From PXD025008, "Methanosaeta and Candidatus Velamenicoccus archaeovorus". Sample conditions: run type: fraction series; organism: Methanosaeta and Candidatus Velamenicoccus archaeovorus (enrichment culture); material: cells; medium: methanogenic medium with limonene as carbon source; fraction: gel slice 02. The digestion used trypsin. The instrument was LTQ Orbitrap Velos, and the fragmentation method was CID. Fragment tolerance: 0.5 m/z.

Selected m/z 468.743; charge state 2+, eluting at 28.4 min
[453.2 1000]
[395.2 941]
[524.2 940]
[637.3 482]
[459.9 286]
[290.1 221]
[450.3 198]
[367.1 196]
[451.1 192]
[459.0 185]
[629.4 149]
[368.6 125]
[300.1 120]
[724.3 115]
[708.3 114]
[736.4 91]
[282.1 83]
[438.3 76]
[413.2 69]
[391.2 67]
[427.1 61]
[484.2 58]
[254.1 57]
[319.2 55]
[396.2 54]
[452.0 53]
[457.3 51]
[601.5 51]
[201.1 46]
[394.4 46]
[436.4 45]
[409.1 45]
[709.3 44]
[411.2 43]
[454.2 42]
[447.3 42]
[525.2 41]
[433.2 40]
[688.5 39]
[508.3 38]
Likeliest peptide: EAVLAYDR 99%
Formula: C41H65N11O14 | Theoretical neutral mass: 935.4712 Da | Explained intensity: 73% | Backbone bonds with an ion: 5 of 7 | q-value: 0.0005 | Measured neutral mass: 935.471 Da | Residues whose order the peaks leave open: E1-A2, D7-R8
Interpreted peaks: 290.1: y2, 453.2: y3, 524.2: y4, 637.3: y5, 319.2: y5++, 736.4: y6, 368.6: y6++, 201.1: b2, 300.1: b3, 413.2: b4, 484.2: b5, 282.1: b3-H2O, 395.2: b4-H2O, 629.4: b6-H2O, 459.9: p-H2O++, 396.2: b4-H2O isotope, 454.2: y3 isotope, 525.2: y4 isotope